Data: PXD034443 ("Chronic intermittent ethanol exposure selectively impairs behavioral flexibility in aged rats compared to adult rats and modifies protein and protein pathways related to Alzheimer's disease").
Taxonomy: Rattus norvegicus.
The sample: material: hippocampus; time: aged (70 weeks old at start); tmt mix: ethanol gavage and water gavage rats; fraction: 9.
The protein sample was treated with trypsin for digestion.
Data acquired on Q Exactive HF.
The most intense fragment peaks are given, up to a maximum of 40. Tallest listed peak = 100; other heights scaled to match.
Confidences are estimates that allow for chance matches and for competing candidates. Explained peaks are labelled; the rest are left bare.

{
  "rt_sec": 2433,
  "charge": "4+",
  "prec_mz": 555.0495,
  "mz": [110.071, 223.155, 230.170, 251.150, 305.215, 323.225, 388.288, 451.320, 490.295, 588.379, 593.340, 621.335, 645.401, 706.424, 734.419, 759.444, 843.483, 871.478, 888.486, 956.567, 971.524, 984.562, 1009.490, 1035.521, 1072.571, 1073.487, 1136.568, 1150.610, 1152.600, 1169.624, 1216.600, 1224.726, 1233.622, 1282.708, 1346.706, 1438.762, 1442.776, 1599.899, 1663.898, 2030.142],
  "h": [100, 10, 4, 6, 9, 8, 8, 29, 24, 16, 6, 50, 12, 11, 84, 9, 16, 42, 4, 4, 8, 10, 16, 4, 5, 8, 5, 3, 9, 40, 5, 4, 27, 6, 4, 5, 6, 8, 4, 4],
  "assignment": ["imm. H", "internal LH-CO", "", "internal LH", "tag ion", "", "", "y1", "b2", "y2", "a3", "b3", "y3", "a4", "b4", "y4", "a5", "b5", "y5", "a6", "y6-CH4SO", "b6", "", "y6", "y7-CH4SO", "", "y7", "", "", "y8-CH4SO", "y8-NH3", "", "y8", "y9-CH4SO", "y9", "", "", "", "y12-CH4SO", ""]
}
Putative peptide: (tmtpro)-GQMLHIPTM(ox)ENGHK(tmtpro)
ID confidence: 0.99
Close rivals: none in contention
Modified residues: a TMTpro tag on the N-terminus, oxidation on M9 and a TMTpro tag on K14 | Chemical formula: C83[13C]14H159N23[15N]4O27S2 | Calculated mass: 2216.1691 Da | Mass error: -0.1 ppm | Matched intensity: 87% | Bonds covered: 12 of 13 | Precursor neutral mass: 2216.169 Da | Residues whose order the peaks leave open: G1-Q2